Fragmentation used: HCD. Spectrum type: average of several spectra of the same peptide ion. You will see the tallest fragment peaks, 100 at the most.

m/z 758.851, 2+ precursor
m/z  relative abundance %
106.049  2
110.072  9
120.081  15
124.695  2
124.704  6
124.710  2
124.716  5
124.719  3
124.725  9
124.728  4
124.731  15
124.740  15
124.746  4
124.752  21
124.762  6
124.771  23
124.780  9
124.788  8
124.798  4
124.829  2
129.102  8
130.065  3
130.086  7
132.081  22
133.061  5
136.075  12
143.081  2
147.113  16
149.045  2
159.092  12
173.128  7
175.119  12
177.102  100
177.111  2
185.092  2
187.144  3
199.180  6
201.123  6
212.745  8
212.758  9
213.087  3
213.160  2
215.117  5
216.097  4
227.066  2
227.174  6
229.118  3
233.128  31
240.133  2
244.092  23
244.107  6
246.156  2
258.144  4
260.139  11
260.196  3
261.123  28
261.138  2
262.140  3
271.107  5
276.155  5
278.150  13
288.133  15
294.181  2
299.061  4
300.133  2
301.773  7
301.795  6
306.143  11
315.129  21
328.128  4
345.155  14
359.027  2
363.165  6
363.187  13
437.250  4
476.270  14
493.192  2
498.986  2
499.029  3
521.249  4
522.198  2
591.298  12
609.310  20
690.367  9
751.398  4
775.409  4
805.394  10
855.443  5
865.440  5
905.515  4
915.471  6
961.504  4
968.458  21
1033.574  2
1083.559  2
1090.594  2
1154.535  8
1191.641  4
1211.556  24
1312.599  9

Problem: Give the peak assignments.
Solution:
m/z 120.081: Imm-F
m/z 129.102: y1-18
m/z 130.086: y1-17
m/z 136.075: Imm-Y
m/z 147.113: y1
m/z 159.092: Imm-W
m/z 173.128: internal-LS-28
m/z 177.102: a1
m/z 201.123: internal-LS
m/z 229.118: internal-DL
m/z 244.107: internal-GW
m/z 258.144: y2-18
m/z 276.155: y2
m/z 278.150: a2
m/z 288.133: b2-18
m/z 306.143: b2
m/z 345.155: b3-18
m/z 363.165: b3
m/z 363.187: y3
m/z 476.270: y4
m/z 493.192: internal-YDVD
m/z 522.198: internal-GWYD
m/z 591.298: y5
m/z 690.367: y6
m/z 805.394: y7
m/z 968.458: y8
m/z 1211.556: y10
m/z 1312.599: y11

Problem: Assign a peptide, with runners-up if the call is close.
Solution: (+57.02)-FTGWYDVDLSEK (prob. 0.99)

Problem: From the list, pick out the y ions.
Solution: y1, y2, y3, y4, y5, y6, y7, y8, y10 and y11.